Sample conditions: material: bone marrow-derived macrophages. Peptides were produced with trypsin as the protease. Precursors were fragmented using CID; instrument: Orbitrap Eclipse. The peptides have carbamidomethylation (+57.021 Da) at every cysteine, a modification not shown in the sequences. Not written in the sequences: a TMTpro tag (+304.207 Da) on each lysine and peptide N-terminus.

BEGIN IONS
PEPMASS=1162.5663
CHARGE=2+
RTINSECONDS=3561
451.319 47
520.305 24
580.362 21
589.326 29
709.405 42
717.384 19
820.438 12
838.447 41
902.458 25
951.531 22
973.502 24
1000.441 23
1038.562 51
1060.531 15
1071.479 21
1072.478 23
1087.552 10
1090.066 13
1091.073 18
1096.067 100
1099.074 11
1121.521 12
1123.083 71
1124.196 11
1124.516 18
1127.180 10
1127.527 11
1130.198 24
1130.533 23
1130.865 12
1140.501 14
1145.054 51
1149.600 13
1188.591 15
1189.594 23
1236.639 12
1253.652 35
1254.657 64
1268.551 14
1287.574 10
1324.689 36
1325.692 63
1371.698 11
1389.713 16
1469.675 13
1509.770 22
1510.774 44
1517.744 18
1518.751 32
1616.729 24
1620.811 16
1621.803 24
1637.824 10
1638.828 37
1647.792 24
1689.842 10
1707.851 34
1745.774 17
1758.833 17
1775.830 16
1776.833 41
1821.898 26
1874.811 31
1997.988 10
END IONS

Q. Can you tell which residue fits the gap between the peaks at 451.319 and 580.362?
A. Between the peaks lies a gap of 129.043, matching glutamate (E), for which the residue mass is 129.043.

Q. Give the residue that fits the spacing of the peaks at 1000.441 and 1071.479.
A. The gap comes to 71.038. The residue that fits is alanine (A), residue mass 71.037.

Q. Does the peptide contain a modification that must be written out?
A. Yes, as follows: phosphorylation on S3.

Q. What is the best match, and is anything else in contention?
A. {"TNS(ph)QGQASQSLEEEK": 0.90, "T(ph)NSQGQASQSLEEEK": 0.05}
The doubt is over which residue is modified.

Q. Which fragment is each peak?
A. 451.32: y1 | 580.36: y2 | 709.41: y3 | 838.45: y4 | 951.53: y5 | 1038.56: y6 | 1253.65: y8 | 1324.69: y9 | 1509.77: y11 | 1637.82: y12 | 520.31: b2 | 1000.44: b6 | 1071.48: b7 | 820.44: y4-H2O | 1149.60: y7-NH3 | 1620.81: y12-NH3 | 589.33: b3-H3PO4 | 717.38: b4-H3PO4 | 902.46: b6-H3PO4 | 973.50: b7-H3PO4 | 1060.53: b8-H3PO4 | 1140.50: b8-H2O | 1188.59: b9-H3PO4 | 1268.55: b9-H2O | 1517.74: b12-H3PO4 | 1775.83: b14-H3PO4 | 1072.48: b7 M+1 | 1518.75: b12-H3PO4 M+1 | 1621.80: y12-NH3 M+1

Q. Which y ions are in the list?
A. y1, y2, y3, y4, y5, y6, y8, y9, y11 and y12.